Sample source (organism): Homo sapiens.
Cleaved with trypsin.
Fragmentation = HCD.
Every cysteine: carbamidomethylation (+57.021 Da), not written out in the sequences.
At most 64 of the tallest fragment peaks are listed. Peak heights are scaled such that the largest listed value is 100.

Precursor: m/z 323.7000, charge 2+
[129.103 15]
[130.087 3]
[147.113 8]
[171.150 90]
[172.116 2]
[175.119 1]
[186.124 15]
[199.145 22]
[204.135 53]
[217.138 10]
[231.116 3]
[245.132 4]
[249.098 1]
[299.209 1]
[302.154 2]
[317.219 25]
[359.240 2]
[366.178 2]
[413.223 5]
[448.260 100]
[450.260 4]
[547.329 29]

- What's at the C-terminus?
  Lysine, symbol K.

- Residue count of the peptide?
  6 residues.

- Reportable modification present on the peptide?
  None.

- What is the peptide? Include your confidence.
  VVMLGK 90%

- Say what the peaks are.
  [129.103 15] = y1-H2O
[130.087 3] = y1-NH3
[147.113 8] = y1
[171.150 90] = a2
[172.116 2] = ?
[175.119 1] = ?
[186.124 15] = y2-H2O
[199.145 22] = b2
[204.135 53] = y2
[217.138 10] = internal-ML-CO
[231.116 3] = internal-VM
[245.132 4] = internal-ML
[249.098 1] = ?
[299.209 1] = y3-H2O
[302.154 2] = internal-MLG
[317.219 25] = y3
[359.240 2] = ?
[366.178 2] = ?
[413.223 5] = ?
[448.260 100] = y4
[450.260 4] = ?
[547.329 29] = y5